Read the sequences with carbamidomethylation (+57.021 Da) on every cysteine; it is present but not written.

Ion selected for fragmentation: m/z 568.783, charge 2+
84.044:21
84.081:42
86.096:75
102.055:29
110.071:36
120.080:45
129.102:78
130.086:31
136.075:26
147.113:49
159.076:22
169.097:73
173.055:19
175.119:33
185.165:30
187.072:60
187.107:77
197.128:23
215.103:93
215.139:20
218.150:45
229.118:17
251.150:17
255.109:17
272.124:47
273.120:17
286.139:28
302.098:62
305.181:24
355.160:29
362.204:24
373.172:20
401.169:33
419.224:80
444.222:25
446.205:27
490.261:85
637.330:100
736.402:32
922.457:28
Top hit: VDGEVFAGGSAK - confident, 99%
Modifications: none | Formula: C49H77N13O18 | Matched intensity: 74% | Precursor neutral mass: 1135.551 Da | Residues the ladder does not order: V1-D2
Interpreted peaks:
mz,ion
147.113,y1+
218.150,y2+
305.181,y3+
362.204,y4+
419.224,y5+
490.261,y6+
637.330,y7+
736.402,y8+
922.457,y10+
215.103,b2+
272.124,b3+
401.169,b4+
129.102,y1-H2O+
130.086,y1-NH3+
187.107,a2+
373.172,a4+
159.076,SA internal
173.055,DG internal
187.072,GE internal
229.118,EV internal
273.120,AGGS internal
286.139,GEV internal
302.098,DGE internal
84.044,Imm-E-H2O
84.081,Imm-K-NH3
102.055,Imm-E
120.080,Imm-F

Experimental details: The peptides result from digestion with trypsin. Spectra from Q Exactive, fragmentation method HCD.